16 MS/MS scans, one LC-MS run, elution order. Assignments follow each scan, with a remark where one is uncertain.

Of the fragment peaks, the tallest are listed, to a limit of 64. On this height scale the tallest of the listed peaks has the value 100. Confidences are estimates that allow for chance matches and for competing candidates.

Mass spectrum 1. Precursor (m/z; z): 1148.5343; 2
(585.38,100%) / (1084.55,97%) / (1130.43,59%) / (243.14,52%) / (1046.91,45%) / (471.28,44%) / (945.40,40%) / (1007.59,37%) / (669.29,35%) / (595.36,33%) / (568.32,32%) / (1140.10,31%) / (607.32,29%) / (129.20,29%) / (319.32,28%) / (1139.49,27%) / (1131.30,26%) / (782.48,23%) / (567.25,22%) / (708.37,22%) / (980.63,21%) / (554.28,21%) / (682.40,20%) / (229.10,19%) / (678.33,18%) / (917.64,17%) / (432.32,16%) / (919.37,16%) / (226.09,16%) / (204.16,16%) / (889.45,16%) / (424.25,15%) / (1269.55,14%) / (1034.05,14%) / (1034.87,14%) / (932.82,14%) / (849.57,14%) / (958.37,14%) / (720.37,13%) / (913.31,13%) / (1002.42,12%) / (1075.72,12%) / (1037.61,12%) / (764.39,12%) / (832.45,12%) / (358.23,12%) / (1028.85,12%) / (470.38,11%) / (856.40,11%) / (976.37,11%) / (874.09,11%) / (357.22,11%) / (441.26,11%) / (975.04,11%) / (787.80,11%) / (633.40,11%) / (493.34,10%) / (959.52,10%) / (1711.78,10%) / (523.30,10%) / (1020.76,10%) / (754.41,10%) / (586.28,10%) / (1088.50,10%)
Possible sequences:
1. VENKNPGNSSPITSESNSIDGK and a sodium ion in place of a proton (+21.982 Da), position not fixed by the fragments (very likely, 90%)
Precursor neutral mass: 2295.054 Da
What each peak is:
- y1-18, 129.20
- y2, 204.16
- b2, 229.10
- y3, 319.32
- y4, 432.32
- b4, 471.28
- b5-18, 567.25
- b5-17, 568.32
- b5, 585.38
- b5 isotope, 586.28
- y6, 633.40
- b6, 682.40
- y7, 720.37
- b16(2+), 832.45
- y17(2+), 856.40
- b17(2+), 889.45
- y9, 958.37
- y9 isotope, 959.52
- b20(2+), 1046.91
- b21(2+), 1075.72
- parent-18(2+), 1139.49
- y12, 1269.55
- y17, 1711.78

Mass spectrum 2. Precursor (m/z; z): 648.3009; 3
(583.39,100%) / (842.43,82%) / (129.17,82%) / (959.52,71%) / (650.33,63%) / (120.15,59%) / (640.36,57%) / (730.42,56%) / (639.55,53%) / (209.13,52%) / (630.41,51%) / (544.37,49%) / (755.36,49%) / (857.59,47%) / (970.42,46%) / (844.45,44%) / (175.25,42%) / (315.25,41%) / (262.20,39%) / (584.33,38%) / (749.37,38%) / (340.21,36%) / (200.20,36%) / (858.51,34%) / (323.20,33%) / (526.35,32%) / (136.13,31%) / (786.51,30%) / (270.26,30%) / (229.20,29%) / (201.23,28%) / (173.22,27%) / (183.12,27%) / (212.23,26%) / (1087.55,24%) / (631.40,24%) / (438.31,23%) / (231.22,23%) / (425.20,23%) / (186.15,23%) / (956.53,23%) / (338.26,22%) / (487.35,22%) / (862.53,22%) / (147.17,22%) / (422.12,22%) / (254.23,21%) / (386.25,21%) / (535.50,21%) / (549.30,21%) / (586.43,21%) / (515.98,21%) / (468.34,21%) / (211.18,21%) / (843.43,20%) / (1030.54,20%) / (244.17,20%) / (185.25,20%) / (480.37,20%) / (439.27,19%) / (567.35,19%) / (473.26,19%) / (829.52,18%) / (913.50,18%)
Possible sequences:
1. RLPTDFNEGASN[Deamidated]NTYSR (very likely, 95%)
Elemental formula: C81H123N25O31
Precursor neutral mass: 1941.881 Da
What each peak is:
- imm. F, 120.15
- a1, 129.17
- imm. Y, 136.13
- y1, 175.25
- y2-18, 244.17
- y2, 262.20
- b2, 270.26
- y3, 425.20
- b4, 468.34
- b8(2+), 487.35
- b9(2+), 515.98
- y4, 526.35
- b5, 583.39
- b5 isotope, 584.33
- y5, 640.36
- b6, 730.42
- y6, 755.36
- y7, 842.43
- y7 isotope, 843.43
- b7, 844.45
- y8, 913.50
- b8-17, 956.53
- y9, 970.42
- b9, 1030.54

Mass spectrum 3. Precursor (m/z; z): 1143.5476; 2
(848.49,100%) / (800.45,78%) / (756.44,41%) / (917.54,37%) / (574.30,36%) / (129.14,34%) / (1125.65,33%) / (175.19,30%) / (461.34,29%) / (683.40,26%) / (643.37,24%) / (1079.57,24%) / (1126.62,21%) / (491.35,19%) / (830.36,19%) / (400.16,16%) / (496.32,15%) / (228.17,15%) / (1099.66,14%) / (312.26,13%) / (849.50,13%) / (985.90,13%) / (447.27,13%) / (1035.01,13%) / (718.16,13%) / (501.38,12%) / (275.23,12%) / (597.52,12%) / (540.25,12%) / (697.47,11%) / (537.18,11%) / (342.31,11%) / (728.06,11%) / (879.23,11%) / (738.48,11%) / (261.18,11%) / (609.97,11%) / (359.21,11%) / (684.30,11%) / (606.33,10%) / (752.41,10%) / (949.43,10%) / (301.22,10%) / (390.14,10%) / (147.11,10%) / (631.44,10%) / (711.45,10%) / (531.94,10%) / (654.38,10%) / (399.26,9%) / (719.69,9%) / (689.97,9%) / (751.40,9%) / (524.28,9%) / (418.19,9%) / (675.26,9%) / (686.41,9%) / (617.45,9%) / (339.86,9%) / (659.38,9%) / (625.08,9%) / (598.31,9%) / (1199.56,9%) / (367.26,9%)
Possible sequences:
1. VKNQ[Deamidated]GDLPAYSYTPPYTDGAK (likely, 65%)
2. VKN[Deamidated]QGDLPAYSYTPPYTDGAK (long shot, 30%)
These differ only in where the modification sits.
Precursor neutral mass: 2285.081 Da
What each peak is for the first candidate:
- y1-18, 129.14
- y1, 147.11
- b2, 228.17
- y3, 275.23
- b3, 342.31
- y4, 390.14
- y5, 491.35
- b6, 643.37
- y6, 654.38
- b7-18, 738.48
- y7, 751.40
- b7, 756.44
- y8, 848.49
- y8 isotope, 849.50
- y9, 949.43
- y11, 1199.56

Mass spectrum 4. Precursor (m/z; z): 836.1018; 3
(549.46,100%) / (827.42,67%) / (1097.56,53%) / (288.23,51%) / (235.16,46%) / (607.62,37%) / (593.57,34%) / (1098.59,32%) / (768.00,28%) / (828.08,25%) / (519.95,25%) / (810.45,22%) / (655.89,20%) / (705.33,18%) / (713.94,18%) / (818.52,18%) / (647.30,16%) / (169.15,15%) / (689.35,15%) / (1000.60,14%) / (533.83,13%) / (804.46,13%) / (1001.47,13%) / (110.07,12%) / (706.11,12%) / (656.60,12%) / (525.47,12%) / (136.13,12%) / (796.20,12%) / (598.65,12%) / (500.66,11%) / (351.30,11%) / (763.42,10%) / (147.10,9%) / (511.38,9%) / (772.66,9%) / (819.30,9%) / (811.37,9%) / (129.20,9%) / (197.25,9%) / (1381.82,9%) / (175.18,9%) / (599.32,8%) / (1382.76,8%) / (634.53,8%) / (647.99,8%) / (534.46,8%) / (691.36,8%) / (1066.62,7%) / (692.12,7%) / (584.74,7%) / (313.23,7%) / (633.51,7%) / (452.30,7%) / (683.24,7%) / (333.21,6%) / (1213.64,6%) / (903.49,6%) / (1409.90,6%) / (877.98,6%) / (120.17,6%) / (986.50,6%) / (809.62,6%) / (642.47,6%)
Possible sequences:
1. GHRPGVK[Carbamidomethyl]GGYFPVPPVDSAQDIR (likely, 70%)
Precursor neutral mass: 2505.284 Da
What each peak is:
- imm. H, 110.07
- imm. F, 120.17
- imm. Y, 136.13
- y1, 175.18
- y2, 288.23
- b3-18, 333.21
- b3, 351.30
- b10(2+), 533.83
- y10(2+), 549.46
- b11(2+), 607.62
- y12(2+) or b12-17(2+), 647.30
- b12(2+), 655.89
- y6, 689.35
- b13(2+), 705.33
- y7, 804.46
- a8, 818.52
- y9, 1000.60
- b10, 1066.62
- y10, 1097.56
- y10 isotope, 1098.59
- b11, 1213.64
- b13, 1409.90

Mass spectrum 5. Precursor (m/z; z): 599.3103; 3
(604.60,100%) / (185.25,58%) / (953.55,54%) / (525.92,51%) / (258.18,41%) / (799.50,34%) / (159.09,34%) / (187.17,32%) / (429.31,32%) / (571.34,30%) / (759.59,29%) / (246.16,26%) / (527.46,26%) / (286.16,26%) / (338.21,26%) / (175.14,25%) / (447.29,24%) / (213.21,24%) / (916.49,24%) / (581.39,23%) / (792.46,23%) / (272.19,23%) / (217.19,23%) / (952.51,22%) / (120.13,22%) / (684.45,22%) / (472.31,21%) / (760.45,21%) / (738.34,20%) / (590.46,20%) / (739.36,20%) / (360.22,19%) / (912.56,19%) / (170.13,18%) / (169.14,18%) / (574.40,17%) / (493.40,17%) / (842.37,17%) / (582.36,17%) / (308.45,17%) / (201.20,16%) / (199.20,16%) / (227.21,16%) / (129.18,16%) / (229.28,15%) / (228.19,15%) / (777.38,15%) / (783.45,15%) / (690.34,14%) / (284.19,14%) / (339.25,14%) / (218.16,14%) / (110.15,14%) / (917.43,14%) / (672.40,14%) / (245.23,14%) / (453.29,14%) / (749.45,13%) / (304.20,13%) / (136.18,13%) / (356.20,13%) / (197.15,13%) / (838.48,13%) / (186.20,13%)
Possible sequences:
1. LVM[Oxidation]LDPGHGGIDTGAIGR picked at isotope +1 (toss-up, 50%)
Precursor neutral mass: 1794.909 Da (M+1 peak)
What each peak is:
- imm. H, 110.15
- y1, 175.14
- a2, 185.25
- b2, 213.21
- b3, 360.22
- y11(2+), 527.46
- y6, 574.40
- y13(2+), 604.60
- y7-17, 672.40
- b14(2+), 690.34
- y10, 916.49
- y10 isotope, 917.43

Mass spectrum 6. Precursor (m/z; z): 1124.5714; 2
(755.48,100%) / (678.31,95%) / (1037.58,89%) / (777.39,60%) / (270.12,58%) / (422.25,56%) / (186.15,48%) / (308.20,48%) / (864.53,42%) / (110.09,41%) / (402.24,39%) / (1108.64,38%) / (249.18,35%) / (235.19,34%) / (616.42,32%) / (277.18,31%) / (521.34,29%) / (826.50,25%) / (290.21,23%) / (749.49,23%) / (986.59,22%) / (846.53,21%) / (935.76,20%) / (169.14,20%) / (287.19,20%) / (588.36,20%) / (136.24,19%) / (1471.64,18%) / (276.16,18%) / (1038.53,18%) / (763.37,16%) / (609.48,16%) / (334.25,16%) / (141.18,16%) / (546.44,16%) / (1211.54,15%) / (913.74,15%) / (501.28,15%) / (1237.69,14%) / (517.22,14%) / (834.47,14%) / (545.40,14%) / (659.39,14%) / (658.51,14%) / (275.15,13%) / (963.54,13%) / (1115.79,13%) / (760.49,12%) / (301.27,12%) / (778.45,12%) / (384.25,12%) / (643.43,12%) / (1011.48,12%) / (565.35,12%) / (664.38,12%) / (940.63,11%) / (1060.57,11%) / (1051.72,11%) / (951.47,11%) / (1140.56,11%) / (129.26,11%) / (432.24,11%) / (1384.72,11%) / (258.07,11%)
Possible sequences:
1. IYTK[Carbamidomethyl]DVSFEAPNAPHVFQK (likely, 70%)
Precursor neutral mass: 2247.128 Da
What each peak is:
- imm. H, 110.09
- imm. Y, 136.24
- a2, 249.18
- y2, 275.15
- b2, 277.18
- y3, 422.25
- y4, 521.34
- b4-18, 545.40
- y5, 658.51
- b5, 678.31
- a6, 749.49
- y6, 755.48
- b6-17, 760.49
- b6, 777.39
- b6 isotope, 778.45
- y7, 826.50
- y15-18(2+), 834.47
- b7-18, 846.53
- b7, 864.53
- y8, 940.63
- y17(2+), 986.59
- b8, 1011.48
- y9, 1037.58
- y9 isotope, 1038.53
- b18(2+), 1051.72
- y10, 1108.64
- parent-18(2+), 1115.79
- b9, 1140.56
- b10, 1211.54
- y11, 1237.69
- y12, 1384.72
- y13, 1471.64

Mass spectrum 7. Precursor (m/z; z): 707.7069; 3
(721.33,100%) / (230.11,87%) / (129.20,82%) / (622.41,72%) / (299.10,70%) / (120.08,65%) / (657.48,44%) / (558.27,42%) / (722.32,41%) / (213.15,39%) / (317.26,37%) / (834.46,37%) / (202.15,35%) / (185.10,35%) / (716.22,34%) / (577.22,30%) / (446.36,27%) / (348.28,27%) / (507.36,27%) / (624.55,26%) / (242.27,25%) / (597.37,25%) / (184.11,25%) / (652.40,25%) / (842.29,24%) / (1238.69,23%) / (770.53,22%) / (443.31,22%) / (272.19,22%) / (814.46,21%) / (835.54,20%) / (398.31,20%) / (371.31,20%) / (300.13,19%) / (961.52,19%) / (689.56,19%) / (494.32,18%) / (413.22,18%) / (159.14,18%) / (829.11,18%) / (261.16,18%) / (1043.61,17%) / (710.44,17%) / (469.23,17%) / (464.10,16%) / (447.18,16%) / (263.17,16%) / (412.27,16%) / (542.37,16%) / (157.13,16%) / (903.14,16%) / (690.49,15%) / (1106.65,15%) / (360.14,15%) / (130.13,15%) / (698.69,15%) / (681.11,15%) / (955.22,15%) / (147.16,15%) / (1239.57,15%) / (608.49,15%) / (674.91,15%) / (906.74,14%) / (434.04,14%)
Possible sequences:
1. NDSFLLKPVSNAIVDM[Oxidation]NVK picked at isotope +1 (near certain, 99%)
Elemental formula: C93H154N24O30S
Precursor neutral mass: 2120.099 Da (M+1 peak)
What each peak is:
- imm. F, 120.08
- y1-18, 129.20
- y1, 147.16
- a2, 202.15
- b2-17, 213.15
- b2, 230.11
- b3-18, 299.10
- b3, 317.26
- y3, 360.14
- b4, 464.10
- y4, 507.36
- b10-18(2+), 542.37
- b5, 577.22
- b11(2+), 608.49
- y5, 622.41
- y13(2+), 716.22
- y6, 721.33
- y6 isotope, 722.32
- y15(2+), 829.11
- y7, 834.46
- y7 isotope, 835.54
- y10, 1106.65

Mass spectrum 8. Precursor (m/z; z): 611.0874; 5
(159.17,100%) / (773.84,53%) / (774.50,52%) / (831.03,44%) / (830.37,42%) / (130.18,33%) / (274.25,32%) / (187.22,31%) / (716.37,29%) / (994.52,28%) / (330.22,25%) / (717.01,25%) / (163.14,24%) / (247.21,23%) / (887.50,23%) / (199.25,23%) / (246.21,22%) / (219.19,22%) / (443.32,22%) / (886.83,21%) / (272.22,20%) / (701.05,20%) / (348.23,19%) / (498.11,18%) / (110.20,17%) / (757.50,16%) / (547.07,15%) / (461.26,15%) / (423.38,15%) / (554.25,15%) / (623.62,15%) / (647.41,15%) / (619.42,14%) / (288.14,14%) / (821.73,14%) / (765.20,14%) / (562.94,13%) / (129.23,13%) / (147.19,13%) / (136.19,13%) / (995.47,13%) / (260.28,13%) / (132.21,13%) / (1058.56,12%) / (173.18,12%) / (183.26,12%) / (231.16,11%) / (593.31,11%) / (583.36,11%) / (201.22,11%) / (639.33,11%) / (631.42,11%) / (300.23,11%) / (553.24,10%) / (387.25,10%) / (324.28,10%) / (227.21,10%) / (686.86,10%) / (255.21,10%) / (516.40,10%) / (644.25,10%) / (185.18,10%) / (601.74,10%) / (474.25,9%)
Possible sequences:
1. M[Oxidation]VTLWGDDASWLLDGENHPHEAHYLK picked at isotope +1 (near certain, 99%)
Elemental formula: C137H196N36O42S
Precursor neutral mass: 3050.401 Da (M+1 peak)
What each peak is:
- imm. H, 110.20
- y1-18, 129.23
- y1-17, 130.18
- imm. Y, 136.19
- y1, 147.19
- imm. W, 159.17
- a2, 219.19
- b2, 247.21
- y2, 260.28
- b3-18, 330.22
- b3, 348.23
- y3, 423.38
- b4-18, 443.32
- b4, 461.26
- y14(3+), 554.25
- y5, 631.42
- b5, 647.41
- y13(2+), 773.84
- y14(2+), 830.37
- y8, 994.52
- y8 isotope, 995.47

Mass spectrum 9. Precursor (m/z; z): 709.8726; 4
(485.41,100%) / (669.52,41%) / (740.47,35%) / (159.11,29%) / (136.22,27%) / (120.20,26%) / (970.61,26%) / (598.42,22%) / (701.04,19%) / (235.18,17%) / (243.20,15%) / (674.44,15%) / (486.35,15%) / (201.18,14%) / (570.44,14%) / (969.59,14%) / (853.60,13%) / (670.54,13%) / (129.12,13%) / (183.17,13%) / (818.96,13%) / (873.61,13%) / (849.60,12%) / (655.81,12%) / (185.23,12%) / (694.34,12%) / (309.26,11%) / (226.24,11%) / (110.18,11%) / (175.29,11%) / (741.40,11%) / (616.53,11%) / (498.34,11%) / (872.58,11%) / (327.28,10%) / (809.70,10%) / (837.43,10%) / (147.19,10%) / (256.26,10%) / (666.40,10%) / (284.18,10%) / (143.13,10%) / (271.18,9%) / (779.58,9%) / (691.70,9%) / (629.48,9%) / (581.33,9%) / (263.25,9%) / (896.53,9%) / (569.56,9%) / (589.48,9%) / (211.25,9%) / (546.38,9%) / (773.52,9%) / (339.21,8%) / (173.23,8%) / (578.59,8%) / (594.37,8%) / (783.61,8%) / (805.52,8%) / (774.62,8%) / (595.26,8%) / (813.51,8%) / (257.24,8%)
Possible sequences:
1. AAQQVATLHGGEFPQTFAEIAALPGVGR (near certain, 99%)
Elemental formula: C127H198N36O38
Precursor neutral mass: 2835.461 Da
What each peak is:
- imm. H, 110.18
- imm. F, 120.20
- b2, 143.13
- y1, 175.29
- a3 or y5(2+), 243.20
- b3, 271.18
- y5, 485.41
- y5 isotope, 486.35
- b5, 498.34
- y6, 598.42
- y7, 669.52
- y7 isotope, 670.54
- y8, 740.47
- y8 isotope, 741.40
- b8, 783.61
- b16(2+), 818.96
- y9, 853.60

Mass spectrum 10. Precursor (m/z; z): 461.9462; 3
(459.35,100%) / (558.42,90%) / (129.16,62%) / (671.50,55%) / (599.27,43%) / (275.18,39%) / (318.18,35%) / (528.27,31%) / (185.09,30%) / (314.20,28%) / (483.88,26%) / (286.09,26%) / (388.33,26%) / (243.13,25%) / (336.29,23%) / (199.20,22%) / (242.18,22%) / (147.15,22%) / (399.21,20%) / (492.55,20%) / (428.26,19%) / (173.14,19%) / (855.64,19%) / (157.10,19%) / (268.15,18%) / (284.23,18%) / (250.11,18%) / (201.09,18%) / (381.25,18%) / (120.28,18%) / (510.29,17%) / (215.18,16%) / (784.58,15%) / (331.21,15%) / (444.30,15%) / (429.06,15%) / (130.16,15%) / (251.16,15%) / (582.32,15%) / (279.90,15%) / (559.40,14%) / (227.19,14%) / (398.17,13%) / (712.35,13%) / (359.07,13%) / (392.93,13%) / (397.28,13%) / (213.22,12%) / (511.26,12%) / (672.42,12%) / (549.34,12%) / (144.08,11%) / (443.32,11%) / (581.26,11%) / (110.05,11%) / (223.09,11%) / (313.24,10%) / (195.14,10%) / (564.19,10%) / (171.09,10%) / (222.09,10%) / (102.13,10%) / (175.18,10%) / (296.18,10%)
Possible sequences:
1. GGEVKGALLNLRR picked at isotope +1 (near certain, 99%)
Elemental formula: C59H107N21O17
Precursor neutral mass: 1382.817 Da (M+1 peak)
What each peak is:
- y1, 175.18
- y4(2+), 279.90
- y2-18, 313.24
- y2, 331.21
- y5(2+), 336.29
- y6(2+), 392.93
- y7(2+), 428.26
- y3, 444.30
- b6-18, 510.29
- b6, 528.27
- y4, 558.42
- y4 isotope, 559.40
- b7, 599.27
- y5, 671.50
- y5 isotope, 672.42
- y6, 784.58
- y7, 855.64

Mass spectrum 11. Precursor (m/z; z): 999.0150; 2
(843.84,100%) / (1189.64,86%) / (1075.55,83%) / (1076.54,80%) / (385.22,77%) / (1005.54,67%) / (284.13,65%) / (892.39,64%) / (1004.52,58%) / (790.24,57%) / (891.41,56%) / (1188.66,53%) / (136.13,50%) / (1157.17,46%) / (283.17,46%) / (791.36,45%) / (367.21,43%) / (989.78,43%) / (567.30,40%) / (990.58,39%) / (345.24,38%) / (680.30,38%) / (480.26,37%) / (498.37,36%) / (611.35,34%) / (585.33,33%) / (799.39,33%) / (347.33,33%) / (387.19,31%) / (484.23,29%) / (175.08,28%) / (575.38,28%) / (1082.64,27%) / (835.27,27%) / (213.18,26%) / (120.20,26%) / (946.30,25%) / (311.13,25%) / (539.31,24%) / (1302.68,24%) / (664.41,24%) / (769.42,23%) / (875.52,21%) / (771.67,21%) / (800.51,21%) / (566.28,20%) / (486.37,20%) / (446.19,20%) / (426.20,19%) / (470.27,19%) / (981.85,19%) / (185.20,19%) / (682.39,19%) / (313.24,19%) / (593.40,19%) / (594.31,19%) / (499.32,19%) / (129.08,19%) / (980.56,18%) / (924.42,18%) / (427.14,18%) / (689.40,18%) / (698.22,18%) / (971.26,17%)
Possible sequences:
1. YFPDATILALTTN[Deamidated]EVTAR (likely, 70%)
Precursor neutral mass: 1996.015 Da
What each peak is:
- imm. F, 120.20
- y1, 175.08
- a2, 283.17
- b2, 311.13
- y3, 347.33
- y4, 446.19
- a5, 566.28
- y5, 575.38
- y16(2+), 843.84
- y8, 892.39
- parent-18(2+), 989.78
- y9, 1005.54
- y10, 1076.54
- b11-18, 1188.66
- y11, 1189.64
- y12, 1302.68

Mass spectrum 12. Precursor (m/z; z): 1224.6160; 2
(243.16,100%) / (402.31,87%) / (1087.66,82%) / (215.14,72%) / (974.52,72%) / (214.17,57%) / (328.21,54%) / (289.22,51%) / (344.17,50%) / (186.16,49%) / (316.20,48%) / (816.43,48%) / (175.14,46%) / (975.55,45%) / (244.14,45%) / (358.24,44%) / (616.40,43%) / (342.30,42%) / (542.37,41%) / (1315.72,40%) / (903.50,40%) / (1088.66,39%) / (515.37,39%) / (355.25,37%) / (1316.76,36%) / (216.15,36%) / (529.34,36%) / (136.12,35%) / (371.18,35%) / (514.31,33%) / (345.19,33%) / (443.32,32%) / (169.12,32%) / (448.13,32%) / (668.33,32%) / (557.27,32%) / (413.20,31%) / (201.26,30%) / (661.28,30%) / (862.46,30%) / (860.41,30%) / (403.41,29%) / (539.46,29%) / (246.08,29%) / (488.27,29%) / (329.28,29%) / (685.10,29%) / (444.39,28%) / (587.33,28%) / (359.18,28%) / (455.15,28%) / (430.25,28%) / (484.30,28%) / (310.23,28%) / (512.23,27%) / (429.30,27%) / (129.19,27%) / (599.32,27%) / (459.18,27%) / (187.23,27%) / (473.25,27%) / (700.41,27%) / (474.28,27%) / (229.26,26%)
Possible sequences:
1. NVN[Deamidated]ADM[Oxidation]ATGEIEVLASSLTIINR (long shot, 20%)
2. N[Deamidated]VNADM[Oxidation]ATGEIEVLASSLTIINR (long shot, 10%)
These differ only in where the modification sits.
Precursor neutral mass: 2447.217 Da
What each peak is for the first candidate:
- y1, 175.14
- a2, 186.16
- b2, 214.17
- y2, 289.22
- y3, 402.31
- y3 isotope, 403.41
- y4, 515.37
- y5-17, 599.32
- y5, 616.40
- y7, 816.43
- y8, 903.50
- y9, 974.52
- y9 isotope, 975.55
- y10, 1087.66
- y10 isotope, 1088.66
- y12, 1315.72
- y12 isotope, 1316.76

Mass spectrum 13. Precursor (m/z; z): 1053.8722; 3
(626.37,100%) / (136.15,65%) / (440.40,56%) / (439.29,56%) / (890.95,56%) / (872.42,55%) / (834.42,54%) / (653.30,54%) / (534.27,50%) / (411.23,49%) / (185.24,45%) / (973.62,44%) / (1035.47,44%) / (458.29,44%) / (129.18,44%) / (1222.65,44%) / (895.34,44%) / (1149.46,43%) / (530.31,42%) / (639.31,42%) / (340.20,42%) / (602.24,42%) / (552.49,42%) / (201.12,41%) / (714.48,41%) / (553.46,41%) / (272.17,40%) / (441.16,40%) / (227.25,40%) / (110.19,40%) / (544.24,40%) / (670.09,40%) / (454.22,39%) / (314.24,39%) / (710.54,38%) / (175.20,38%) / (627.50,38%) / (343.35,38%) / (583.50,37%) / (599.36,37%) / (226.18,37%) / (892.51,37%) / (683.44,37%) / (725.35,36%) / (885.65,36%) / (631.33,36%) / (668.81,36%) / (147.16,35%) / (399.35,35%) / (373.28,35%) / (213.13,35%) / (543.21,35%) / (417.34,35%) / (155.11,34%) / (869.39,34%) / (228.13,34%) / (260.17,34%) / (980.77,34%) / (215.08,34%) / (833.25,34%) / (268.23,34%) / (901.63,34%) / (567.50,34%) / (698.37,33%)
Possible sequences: unassigned
Precursor neutral mass: 3158.595 Da

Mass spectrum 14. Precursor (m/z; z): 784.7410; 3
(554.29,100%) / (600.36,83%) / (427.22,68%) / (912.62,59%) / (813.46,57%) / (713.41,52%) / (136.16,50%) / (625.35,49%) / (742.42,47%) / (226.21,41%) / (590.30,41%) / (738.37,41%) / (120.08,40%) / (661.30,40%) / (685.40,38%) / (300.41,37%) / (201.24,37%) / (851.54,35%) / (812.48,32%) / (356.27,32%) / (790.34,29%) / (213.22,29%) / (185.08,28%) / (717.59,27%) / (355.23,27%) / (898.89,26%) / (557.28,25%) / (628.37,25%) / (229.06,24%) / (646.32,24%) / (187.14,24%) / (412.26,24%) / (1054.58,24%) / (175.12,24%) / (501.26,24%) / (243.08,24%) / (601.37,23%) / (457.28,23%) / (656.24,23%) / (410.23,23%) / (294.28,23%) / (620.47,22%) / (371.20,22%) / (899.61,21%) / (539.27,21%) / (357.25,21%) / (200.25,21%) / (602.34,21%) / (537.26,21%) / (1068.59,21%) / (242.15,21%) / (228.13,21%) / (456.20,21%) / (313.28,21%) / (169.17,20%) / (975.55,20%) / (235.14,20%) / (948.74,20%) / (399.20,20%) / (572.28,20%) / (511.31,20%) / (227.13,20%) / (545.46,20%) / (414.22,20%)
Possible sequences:
1. [Delta:H(2)C(2)]-ITDAYAENADIANLLLAPYFK (very likely, 85%)
Precursor neutral mass: 2351.201 Da
What each peak is:
- imm. F, 120.08
- imm. Y, 136.16
- a2, 213.22
- y2, 294.28
- y5(2+), 313.28
- b3, 356.27
- a4, 399.20
- b4, 427.22
- y3, 457.28
- y4, 554.29
- b5-18, 572.28
- b5, 590.30
- y5, 625.35
- b6, 661.30
- y6, 738.37
- b14-18(2+), 742.42
- b7, 790.34
- y7, 851.54
- b18(2+), 948.74
- b9, 975.55

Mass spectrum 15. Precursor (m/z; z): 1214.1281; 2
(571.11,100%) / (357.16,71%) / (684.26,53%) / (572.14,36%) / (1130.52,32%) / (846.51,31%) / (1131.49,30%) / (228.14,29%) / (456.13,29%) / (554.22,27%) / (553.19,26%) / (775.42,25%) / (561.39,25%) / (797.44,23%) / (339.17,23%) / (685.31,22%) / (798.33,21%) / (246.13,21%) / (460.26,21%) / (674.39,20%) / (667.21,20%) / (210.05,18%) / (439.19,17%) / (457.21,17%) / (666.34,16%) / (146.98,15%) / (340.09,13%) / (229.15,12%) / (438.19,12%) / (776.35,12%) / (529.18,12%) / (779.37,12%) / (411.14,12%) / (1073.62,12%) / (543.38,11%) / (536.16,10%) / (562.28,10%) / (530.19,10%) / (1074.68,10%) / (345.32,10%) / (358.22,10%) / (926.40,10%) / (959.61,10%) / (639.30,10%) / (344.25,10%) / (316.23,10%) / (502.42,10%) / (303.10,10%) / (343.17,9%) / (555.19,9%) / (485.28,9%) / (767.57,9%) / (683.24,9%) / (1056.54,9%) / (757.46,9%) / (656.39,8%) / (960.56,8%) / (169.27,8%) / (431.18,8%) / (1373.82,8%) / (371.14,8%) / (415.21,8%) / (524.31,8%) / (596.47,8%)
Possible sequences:
1. [Acetyl]-ANEVDLLEEELGNLATLTDVVK (likely, 80%)
Precursor neutral mass: 2426.242 Da
What each peak is:
- y1, 146.98
- b2-18, 210.05
- b2 or y2-18, 228.14
- y2, 246.13
- b3-18, 339.17
- y3, 345.32
- b3, 357.16
- b3 isotope, 358.22
- b4-18, 438.19
- b4-17, 439.19
- b4, 456.13
- y4, 460.26
- b5-18, 553.19
- b5-17, 554.22
- b5-17 isotope, 555.19
- y5, 561.39
- y5 isotope, 562.28
- b5, 571.11
- b5 isotope, 572.14
- y6-18 or a6, 656.39
- b6-18, 666.34
- b6-17, 667.21
- y6, 674.39
- b6, 684.26
- b6 isotope, 685.31
- y7-18, 757.46
- y7, 775.42
- y7 isotope, 776.35
- b7-18, 779.37
- b7, 797.44
- y8, 846.51
- b8, 926.40
- y9, 959.61
- y10-17, 1056.54
- y10, 1073.62
- y11, 1130.52

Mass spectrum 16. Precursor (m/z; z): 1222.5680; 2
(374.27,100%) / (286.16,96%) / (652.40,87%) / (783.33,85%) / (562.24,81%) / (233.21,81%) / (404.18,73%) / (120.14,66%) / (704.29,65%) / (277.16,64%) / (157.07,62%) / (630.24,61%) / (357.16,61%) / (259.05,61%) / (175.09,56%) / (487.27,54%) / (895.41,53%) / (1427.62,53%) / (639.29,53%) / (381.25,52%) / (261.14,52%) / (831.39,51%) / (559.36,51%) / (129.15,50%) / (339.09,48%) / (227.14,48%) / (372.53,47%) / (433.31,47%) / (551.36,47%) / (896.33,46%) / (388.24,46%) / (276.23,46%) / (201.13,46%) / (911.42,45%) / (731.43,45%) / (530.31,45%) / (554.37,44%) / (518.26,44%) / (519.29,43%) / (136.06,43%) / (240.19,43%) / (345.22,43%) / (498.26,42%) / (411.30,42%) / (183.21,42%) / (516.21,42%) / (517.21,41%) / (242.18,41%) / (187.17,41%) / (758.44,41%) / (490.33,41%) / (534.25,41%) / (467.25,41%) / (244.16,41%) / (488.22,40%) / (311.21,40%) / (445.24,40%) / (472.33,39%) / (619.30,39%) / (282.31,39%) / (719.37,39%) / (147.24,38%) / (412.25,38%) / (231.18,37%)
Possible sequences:
1. GVEFEVNGAITDNWQMTFGATR picked at isotope +1 (likely, 75%)
2. GVEFEVN[Deamidated]GAITDNWQMTFGATR (long shot, 20%)
Either deamidation, or the instrument picked a heavier isotope.
Precursor neutral mass: 2443.121 Da (M+1 peak)
What each peak is for the first candidate:
- imm. F, 120.14
- a2, 129.15
- b2, 157.07
- y1, 175.09
- y2, 276.23
- b3, 286.16
- y4, 404.18
- b4, 433.31
- y5, 551.36
- b5, 562.24
- y6, 652.40
- y7, 783.33
- y8, 911.42
- y12, 1427.62

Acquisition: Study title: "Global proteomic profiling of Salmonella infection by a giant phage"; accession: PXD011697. The sample: organism: Salmonella enterica serovar Typhimurium; material: cells; medium: M9CA medium with glucose. The digestion used trypsin. Acquisition instrument: Orbitrap Fusion Lumos. Fragment tolerance: 0.5 m/z.